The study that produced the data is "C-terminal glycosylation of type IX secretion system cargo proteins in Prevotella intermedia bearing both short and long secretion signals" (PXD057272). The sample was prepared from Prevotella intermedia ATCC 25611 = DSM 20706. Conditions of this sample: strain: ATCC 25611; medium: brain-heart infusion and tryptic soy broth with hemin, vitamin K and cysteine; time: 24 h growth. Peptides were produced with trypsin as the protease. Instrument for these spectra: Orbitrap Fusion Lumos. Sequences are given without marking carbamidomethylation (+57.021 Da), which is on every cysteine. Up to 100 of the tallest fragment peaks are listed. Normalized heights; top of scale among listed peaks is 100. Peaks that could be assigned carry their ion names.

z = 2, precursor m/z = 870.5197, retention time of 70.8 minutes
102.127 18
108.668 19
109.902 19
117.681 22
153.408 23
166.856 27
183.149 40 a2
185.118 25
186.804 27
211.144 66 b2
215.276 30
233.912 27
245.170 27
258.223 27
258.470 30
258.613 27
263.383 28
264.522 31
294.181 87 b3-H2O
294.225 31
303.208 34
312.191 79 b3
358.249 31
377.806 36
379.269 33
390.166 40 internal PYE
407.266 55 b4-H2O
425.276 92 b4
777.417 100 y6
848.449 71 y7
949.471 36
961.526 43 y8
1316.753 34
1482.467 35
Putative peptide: [Delta:H(2)C(2)]-IATLLQLLAPYEQIK, 0.40
Neutral mass: 1739.025 Da